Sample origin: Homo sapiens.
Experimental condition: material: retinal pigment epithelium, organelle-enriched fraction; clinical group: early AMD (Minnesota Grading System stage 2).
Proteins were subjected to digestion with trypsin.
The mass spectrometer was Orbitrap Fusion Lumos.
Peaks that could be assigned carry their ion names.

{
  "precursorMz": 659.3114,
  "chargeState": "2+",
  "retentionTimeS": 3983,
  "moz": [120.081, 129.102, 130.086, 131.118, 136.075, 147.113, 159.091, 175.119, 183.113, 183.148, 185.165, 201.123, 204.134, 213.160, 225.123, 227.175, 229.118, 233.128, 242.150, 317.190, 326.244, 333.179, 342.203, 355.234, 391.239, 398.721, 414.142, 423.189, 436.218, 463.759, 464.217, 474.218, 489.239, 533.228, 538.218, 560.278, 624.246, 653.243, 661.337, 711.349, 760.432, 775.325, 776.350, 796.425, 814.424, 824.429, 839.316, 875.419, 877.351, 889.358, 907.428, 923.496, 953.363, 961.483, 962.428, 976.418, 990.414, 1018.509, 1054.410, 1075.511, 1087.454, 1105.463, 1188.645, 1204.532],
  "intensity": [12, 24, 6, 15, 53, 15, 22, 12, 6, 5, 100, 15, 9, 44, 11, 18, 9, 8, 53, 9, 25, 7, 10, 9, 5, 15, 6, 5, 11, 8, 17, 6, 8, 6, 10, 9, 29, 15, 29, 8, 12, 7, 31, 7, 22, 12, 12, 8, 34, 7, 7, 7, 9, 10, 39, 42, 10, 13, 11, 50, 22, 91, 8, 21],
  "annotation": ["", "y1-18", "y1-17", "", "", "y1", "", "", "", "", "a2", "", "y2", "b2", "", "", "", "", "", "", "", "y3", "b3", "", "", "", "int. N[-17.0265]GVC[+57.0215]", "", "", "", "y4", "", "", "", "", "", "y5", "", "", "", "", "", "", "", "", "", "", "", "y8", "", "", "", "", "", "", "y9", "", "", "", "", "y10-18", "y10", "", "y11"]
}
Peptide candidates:
1) IVEVN[-17.0265]GVC[+57.0215]MEGK (0.70)